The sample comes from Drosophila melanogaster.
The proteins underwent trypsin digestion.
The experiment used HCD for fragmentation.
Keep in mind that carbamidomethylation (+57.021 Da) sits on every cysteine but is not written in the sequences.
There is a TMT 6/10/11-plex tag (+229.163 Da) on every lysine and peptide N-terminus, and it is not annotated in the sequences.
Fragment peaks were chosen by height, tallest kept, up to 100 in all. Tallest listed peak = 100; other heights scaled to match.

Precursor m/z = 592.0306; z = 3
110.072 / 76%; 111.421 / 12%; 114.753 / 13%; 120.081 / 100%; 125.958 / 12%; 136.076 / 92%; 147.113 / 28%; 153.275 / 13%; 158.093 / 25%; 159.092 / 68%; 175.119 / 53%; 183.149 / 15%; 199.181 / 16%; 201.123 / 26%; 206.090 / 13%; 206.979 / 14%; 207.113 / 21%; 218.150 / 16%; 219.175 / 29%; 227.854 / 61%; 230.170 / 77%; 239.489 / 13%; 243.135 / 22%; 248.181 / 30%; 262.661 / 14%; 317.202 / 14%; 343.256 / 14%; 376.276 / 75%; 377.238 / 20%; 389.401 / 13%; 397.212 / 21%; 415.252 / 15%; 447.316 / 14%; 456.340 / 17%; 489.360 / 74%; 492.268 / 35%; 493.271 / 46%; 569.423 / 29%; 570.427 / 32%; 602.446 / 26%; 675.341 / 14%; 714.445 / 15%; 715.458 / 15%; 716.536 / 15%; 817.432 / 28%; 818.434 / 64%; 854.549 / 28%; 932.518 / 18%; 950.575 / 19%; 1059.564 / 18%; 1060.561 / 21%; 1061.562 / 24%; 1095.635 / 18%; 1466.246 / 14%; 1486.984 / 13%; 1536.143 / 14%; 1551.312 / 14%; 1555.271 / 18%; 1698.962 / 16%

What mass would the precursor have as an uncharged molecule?
Using (m/z − 1.00728) × 3, the mass is 1773.070 Da.

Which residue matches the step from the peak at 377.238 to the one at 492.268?
For a gap of 115.030, the match is aspartate (D), with residue mass 115.027.

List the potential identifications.
  FDVPEIELIIK	99%

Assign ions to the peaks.
* 376.276 = y(1)
* 489.360 = y(2)
* 602.446 = y(3)
* 377.238 = b(1)
* 492.268 = b(2)
* 817.432 = b(5)
* 1059.564 = b(7)
* 120.081 = Imm-F
* 230.170 = intact tag
* 1060.561 = b(7) M+1
* 1061.562 = b(7) M+2